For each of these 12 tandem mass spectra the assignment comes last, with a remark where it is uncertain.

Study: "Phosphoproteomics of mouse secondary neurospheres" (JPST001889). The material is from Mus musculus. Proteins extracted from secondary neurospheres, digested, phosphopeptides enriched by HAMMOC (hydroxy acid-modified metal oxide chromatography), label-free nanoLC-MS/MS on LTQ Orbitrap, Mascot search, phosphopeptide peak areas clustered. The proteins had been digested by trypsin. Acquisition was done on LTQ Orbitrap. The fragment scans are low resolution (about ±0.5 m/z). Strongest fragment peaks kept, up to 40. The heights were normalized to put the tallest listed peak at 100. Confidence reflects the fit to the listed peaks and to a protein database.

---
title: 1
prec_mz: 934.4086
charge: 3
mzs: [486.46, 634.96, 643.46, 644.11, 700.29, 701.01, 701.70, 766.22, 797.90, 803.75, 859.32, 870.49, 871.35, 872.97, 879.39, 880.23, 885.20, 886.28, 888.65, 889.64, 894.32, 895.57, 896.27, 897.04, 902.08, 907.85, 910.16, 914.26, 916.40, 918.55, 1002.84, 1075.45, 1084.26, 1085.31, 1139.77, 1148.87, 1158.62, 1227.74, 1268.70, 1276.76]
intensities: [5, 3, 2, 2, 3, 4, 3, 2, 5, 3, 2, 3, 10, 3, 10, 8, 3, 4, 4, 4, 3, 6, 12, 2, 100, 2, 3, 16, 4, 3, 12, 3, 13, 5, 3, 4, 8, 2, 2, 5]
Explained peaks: 486.46 (y4), 643.46 (y11^2+), 879.39 (y15^2+), 1002.84 (y17^2+ +MD), 1084.26 (y18^2+ +Y), 1158.62 (b19^2+), 871.35 (y8-NH3), 700.29 (b6-H3PO4), 902.08 (prec-H3PO4^3+)
Candidate: [-17.0265]-QNS[+79.9663]LEYMDQNDDRLKSEADTLPR
Probability correct: 90%
Other contenders: -
Calculated mass: 2800.2011 Da
Precursor error: +1.0 ppm
Bonds covered: 5 of 22
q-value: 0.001
Organism: Mus musculus

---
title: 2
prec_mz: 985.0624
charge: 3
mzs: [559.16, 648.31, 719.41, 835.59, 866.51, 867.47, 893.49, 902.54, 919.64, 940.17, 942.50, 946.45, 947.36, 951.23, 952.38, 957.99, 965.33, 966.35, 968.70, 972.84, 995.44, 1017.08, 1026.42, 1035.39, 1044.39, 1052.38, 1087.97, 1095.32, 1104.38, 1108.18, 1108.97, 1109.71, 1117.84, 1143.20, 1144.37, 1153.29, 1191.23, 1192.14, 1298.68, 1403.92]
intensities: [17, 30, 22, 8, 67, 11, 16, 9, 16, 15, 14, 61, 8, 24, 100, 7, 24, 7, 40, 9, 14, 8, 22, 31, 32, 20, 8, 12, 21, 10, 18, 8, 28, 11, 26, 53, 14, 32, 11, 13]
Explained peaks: 648.31 (y6), 719.41 (y7 +A), 866.51 (y8 +F), 965.33 (y9 +V), 1052.38 (y10 +S), 1095.32 (y20^2+), 951.23 (b16^2+), 1044.39 (b18^2+ +SV), 1117.84 (b19^2+ +F), 1403.92 (b25^2+), 902.54 (b16-H3PO4^2+), 1108.97 (b19-H2O^2+), 1104.38 (b20-H3PO4^2+), 1298.68 (b24-H3PO4^2+), 1035.39 (b18-H2O^2+ or y10-NH3), 1144.37 (b10-H3PO4 or b20-H2O^2+), 1153.29 (b20^2+ or b21-H3PO4^2+), 952.38 (prec-H3PO4^3+), 867.47 (y8 isotope), 966.35 (y9 isotope)
Candidate: S[+79.9663]EDDS[+79.9663]AKFDSNEEDTASVFAPSFGLK
Probability correct: 30%
Other contenders: SEDDS[+79.9663]AKFDS[+79.9663]NEEDTASVFAPSFGLK - 25%; S[+79.9663]EDDSAKFDS[+79.9663]NEEDTASVFAPSFGLK - 15%; SEDDS[+79.9663]AKFDSNEEDT[+79.9663]ASVFAPSFGLK - 5%

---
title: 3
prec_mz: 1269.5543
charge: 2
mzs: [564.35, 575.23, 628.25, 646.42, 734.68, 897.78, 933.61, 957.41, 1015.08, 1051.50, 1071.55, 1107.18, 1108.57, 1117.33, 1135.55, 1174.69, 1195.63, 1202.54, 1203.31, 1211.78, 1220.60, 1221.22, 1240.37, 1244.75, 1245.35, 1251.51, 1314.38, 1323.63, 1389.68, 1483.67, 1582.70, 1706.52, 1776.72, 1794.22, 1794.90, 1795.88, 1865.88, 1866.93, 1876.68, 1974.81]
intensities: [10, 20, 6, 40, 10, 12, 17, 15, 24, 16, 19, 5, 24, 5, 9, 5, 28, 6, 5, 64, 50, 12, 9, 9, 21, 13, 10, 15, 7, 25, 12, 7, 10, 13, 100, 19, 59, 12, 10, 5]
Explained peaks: 564.35 (y5), 1051.50 (y10), 1108.57 (y11 +G), 1195.63 (y12 +S), 1323.63 (y14 +GA), 1483.67 (y15 +C[+57.0215]), 1582.70 (y16 +V), 1794.90 (y18 +PD), 1865.88 (y19 +A), 933.61 (y19^2+), 1015.08 (y20^2+ +Y), 1071.55 (y21^2+ +L), 1107.18 (y22^2+ +A), 1135.55 (y23^2+ +G), 1974.81 (b20), 575.23 (b6-H3PO4), 646.42 (b7-H3PO4), 957.41 (b10-H3PO4), 1117.33 (b11-H3PO4), 1174.69 (b12-H3PO4), 1389.68 (b15-H3PO4), 1776.72 (a18), 1220.60 (prec-H3PO4^2+), 1795.88 (y18 isotope), 1866.93 (y19 isotope)
Candidate: S[+79.9663]TGALYAPDVC[+57.0215]GASGPGYGISQSSR
Probability correct: 80%
Other contenders: ST[+79.9663]GALYAPDVC[+57.0215]GASGPGYGISQSSR - 20%
Organism: Mus musculus

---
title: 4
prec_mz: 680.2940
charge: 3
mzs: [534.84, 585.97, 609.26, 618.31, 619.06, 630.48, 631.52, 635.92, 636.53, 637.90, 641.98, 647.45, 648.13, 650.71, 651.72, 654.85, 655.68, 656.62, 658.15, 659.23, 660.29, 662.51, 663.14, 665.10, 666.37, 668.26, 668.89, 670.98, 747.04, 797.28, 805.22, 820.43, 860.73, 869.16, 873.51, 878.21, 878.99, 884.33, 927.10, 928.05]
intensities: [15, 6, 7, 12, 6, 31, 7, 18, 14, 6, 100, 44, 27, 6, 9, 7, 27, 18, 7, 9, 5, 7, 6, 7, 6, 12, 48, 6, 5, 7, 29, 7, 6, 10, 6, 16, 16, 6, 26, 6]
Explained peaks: 630.48 (y6), 797.28 (y7 +S[+79.9663]), 668.89 (y12^2+), 805.22 (y15^2+ +SGK), 927.10 (y17^2+ +PF), 534.84 (y10^2+ or b9^2+), 618.31 (y11^2+ or y17^3+), 878.21 (y16^2+ or y17-H3PO4^2+), 647.45 (prec-H3PO4^3+), 631.52 (y6 isotope)
Candidate: WPFSGKTS[+79.9663]PSSS[+79.9663]PASLSR
Probability correct: 60%
Other contenders: WPFS[+79.9663]GKTSPSSS[+79.9663]PASLSR - 15%

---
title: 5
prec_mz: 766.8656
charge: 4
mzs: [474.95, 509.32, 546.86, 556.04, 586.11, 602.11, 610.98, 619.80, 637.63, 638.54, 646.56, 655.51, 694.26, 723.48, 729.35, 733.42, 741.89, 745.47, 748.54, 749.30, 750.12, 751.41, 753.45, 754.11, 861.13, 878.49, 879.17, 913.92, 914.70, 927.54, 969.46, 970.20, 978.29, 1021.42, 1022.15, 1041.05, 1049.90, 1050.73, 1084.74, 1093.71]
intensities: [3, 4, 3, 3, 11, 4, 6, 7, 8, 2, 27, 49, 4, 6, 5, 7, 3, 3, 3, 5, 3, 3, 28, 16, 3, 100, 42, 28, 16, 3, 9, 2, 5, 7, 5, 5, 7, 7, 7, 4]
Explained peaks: 509.32 (y5), 878.49 (y17^2+), 586.11 (y17^3+), 913.92 (y18^2+ +A), 751.41 (b7), 655.51 (b13^2+), 733.42 (b7-H2O), 646.56 (y19-H2O^3+ or b13-H2O^2+), 969.46 (y19-NH3^2+ or y19-H2O^2+)
Candidate: EHANIDAQSGSQAPNPSTTISPGKS[+79.9663]PPPAK
Probability correct: 60%
Other contenders: EHANIDAQSGSQAPNPSTTIS[+79.9663]PGKSPPPAK - 20%; EHANIDAQSGSQAPNPS[+79.9663]TTISPGKSPPPAK - 5%
Organism: Mus musculus

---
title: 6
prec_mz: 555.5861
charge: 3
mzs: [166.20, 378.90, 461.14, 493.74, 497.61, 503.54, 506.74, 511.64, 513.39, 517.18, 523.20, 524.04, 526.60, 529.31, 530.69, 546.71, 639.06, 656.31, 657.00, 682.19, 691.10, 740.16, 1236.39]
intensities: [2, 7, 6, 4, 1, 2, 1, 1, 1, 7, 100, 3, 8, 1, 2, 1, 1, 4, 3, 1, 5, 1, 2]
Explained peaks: 166.20 (y2^2+ +RR), 378.90 (y5^2+ +FYD), 656.31 (y11^2+), 493.74 (y12^3+ +S[+79.9663]), 526.60 (y13^3+ +V), 691.10 (y12-H3PO4^2+), 461.14 (y12-H3PO4^3+), 523.20 (prec-H3PO4^3+)
Candidate: SVS[+79.9663]GKTPGDFYDRR
Probability correct: 75%
Other contenders: SVSGKT[+79.9663]PGDFYDRR - 10%; S[+79.9663]VSGKTPGDFYDRR - 5%

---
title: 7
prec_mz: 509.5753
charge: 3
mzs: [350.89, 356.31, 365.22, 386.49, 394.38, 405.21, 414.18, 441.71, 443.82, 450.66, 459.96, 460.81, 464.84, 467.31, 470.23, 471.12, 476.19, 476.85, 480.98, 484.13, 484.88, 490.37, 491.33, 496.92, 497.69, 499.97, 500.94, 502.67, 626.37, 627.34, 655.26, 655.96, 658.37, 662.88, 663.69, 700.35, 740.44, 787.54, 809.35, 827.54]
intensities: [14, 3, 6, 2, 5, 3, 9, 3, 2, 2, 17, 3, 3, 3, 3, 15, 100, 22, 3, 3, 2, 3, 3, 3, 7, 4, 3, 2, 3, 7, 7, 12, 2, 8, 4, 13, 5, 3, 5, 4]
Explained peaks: 700.35 (y6), 350.89 (y6^2+), 787.54 (y7 +S), 627.34 (b5), 740.44 (b6 +L), 827.54 (b7 +S), 365.22 (b7-H3PO4^2+), 414.18 (b7^2+ or b8-H3PO4^2+)
Candidate: RSS[+79.9663]SELSPEVVEK
Probability correct: 35%
Other contenders: RS[+79.9663]SSELSPEVVEK - 30%; RSSS[+79.9663]ELSPEVVEK - 25%
Organism: Mus musculus

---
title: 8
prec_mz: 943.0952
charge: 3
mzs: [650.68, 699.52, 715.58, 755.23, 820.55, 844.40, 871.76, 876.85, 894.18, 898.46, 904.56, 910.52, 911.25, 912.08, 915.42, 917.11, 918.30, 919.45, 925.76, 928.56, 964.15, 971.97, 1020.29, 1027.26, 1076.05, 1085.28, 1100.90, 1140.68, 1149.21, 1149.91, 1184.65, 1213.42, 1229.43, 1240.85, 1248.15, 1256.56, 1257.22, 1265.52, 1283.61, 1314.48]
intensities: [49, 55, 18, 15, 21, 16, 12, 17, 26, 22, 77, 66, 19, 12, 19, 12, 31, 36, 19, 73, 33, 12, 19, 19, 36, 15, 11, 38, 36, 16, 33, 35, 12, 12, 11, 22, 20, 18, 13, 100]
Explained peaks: 699.52 (y11^2+), 820.55 (y13^2+ +IE), 928.56 (y15^2+ +SE), 964.15 (y16^2+ +A), 1020.29 (y17^2+ +L), 1149.21 (y19^2+ +EQ), 1184.65 (y20^2+ +A), 1213.42 (y21^2+ +G), 1256.56 (y22^2+ +S), 1314.48 (y23^2+ +D), 925.76 (b17^2+), 1240.85 (b22^2+), 917.11 (b17-H2O^2+), 919.45 (y24^3+ or y15-H2O^2+), 1283.61 (y10-NH3 or b13-H2O), 910.52 (prec-H3PO4^3+)
Candidate: AEDSGAEQLASEIEPS[+79.9663]REESWVSIK
Probability correct: 85%
Other contenders: AEDSGAEQLASEIEPSREES[+79.9663]WVSIK - 10%
Calculated mass: 2826.2597 Da
Precursor error: +1.4 ppm
Bonds covered: 12 of 24
Organism: Mus musculus

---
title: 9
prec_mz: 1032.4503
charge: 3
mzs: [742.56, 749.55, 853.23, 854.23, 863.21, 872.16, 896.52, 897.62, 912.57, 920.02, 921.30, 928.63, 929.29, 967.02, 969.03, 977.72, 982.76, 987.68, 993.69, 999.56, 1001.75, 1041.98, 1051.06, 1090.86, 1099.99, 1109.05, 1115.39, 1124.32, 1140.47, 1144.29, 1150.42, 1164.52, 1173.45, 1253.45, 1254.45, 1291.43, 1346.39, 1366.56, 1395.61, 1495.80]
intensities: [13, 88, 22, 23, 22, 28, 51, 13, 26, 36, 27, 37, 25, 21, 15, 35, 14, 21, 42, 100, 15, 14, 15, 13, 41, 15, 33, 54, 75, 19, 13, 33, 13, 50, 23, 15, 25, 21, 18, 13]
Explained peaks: nothing assigned
Candidate: not identified

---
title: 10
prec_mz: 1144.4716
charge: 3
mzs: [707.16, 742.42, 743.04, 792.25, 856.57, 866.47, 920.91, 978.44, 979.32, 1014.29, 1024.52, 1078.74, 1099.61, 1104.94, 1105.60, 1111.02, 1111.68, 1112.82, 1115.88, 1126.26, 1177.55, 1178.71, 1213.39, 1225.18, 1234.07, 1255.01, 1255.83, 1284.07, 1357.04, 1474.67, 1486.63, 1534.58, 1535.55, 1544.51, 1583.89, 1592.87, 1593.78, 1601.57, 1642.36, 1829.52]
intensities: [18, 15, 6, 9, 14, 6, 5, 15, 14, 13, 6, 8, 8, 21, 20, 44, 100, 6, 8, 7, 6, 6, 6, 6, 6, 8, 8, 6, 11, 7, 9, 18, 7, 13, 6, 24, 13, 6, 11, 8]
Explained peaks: nothing assigned
Candidate: no confident match

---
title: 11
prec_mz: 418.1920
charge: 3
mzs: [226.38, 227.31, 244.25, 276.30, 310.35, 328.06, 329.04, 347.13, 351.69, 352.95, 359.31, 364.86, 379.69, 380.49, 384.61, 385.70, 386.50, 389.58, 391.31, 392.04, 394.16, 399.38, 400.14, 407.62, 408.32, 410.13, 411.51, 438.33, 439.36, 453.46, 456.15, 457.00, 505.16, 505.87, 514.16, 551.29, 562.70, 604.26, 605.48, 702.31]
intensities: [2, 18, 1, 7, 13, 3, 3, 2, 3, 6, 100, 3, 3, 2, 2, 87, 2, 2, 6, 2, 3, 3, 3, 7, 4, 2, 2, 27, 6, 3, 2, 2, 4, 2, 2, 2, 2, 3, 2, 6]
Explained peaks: 438.33 (y4), 702.31 (y6 +PS[+79.9663]), 351.69 (y6^2+), 604.26 (y6-H3PO4), 227.31 (b4-H3PO4^2+), 359.31 (b6-H3PO4^2+), 407.62 (b7-H3PO4^2+), 456.15 (b8-H3PO4^2+), 385.70 (prec-H3PO4^3+), 439.36 (y4 isotope)
Candidate: RRAS[+79.9663]PS[+79.9663]PPPK
Probability correct: 80%
Other contenders: -

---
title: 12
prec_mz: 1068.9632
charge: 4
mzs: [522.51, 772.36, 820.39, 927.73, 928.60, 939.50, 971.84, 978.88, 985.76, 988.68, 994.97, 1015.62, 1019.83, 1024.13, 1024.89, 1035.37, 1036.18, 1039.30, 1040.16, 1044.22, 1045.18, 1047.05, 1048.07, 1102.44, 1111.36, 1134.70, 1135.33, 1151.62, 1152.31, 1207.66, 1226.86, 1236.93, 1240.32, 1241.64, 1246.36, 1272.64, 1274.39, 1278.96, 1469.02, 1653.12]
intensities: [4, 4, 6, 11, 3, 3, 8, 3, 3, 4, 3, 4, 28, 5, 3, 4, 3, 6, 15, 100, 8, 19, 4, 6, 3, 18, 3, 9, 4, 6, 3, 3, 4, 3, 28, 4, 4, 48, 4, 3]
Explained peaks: nothing assigned
Candidate: no confident match